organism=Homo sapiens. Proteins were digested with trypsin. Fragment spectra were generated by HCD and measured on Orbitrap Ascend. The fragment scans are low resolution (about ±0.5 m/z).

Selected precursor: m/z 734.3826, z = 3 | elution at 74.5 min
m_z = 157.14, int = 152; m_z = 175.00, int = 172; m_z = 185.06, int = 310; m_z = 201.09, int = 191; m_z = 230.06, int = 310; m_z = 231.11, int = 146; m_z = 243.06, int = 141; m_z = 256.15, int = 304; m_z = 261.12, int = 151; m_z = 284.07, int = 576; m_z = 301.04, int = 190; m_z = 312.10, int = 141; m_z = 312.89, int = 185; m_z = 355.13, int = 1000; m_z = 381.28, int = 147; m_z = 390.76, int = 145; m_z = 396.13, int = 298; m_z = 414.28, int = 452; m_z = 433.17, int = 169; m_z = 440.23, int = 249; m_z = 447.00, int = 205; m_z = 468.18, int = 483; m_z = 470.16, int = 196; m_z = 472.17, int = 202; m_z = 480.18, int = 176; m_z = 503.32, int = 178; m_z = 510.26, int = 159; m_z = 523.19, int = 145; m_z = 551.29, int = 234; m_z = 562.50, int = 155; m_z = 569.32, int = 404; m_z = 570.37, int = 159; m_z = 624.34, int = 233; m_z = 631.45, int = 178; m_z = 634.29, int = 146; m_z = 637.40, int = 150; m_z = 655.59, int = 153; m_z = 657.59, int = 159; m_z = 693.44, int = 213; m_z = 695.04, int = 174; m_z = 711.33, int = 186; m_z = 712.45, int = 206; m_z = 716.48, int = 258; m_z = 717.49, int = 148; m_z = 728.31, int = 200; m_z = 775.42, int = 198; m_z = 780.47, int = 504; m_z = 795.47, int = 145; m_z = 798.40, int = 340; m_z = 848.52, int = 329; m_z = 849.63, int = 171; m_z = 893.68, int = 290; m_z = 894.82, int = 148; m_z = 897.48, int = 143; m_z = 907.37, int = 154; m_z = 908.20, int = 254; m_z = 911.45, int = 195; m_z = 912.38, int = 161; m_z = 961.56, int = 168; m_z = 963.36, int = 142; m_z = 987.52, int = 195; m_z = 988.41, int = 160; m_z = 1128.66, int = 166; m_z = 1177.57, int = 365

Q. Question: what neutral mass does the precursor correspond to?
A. The value is 2200.126 Da, the product of (m/z − 1.00728) and 3.

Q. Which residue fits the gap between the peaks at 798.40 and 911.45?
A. Delta = 113.05; match: leucine or isoleucine (L/I) (residue mass 113.08).

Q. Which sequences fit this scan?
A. {"HYLPLSSILDTLDVMAYNK(+8.01)": "very strong"}

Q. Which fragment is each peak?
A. 256.15 -> b4^2, 301.04 -> b2, 312.89 -> b5^2, 414.28 -> b3, 503.32 -> y4, 624.34 -> b5, 634.29 -> y5, 693.44 -> b6-H2O or y12-H2O^2, 711.33 -> b6, 775.42 -> b14-H2O^2, 780.47 -> b7-H2O or y14-H2O^2, 798.40 -> b7, 848.52 -> y7, 849.63 -> y7+i, 911.45 -> b8, 961.56 -> y8, 1177.57 -> y10

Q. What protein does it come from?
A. Beta-hexosaminidase subunit alpha (HEXA, P06865), residues 179 to 197.